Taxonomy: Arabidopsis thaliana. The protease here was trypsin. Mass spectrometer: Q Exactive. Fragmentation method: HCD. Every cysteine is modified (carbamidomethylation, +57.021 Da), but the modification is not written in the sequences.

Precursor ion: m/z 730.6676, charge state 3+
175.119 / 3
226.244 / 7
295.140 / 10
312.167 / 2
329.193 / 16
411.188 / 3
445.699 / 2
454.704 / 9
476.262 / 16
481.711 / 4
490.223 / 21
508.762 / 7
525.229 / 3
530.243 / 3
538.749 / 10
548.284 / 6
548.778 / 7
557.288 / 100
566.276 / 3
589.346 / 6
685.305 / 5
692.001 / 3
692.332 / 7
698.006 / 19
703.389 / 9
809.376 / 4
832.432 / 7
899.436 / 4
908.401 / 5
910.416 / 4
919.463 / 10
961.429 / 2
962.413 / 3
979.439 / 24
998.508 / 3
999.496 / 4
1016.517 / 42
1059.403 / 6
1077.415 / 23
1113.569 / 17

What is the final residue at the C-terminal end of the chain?
R = arginine.

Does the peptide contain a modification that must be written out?
Yes. Present: phosphorylation on S1.

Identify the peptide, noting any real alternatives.
S(ph)PQFQHSNAPPSENLFPGR (very likely, 95%)

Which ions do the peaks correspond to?
y10++ = 557.29, y9 = 1016.52, b9-H3PO4 = 979.44, b9 = 1077.42, b9-H3PO4++ = 490.22, precursor-H3PO4+++ = 698.01, y10 = 1113.57, y4 = 476.26, y3 = 329.19, b10-H3PO4++ = 538.75, b3-H3PO4 = 295.14, y8 = 919.46, b8-H3PO4++ = 454.70, y6 = 703.39, y10-NH3++ = 548.78, y9++ = 508.76, y7 = 832.43, y5 = 589.35, b9-H2O = 1059.40, y10-H2O++ = 548.28, b8-H3PO4 = 908.40, y9-NH3 = 999.50, y16++ = 899.44, y1 = 175.12, y9-H2O = 998.51, int. PPSE = 411.19, int. PPSEN = 525.23, y3-NH3 = 312.17

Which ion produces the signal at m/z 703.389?
The ion y6 gives the peak at m/z 703.389; it corresponds to the last 6 residues (NLFPGR), charge 1+.

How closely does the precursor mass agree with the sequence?
The theoretical value, m/z 730.6637, yields a relative error of +5.4 ppm.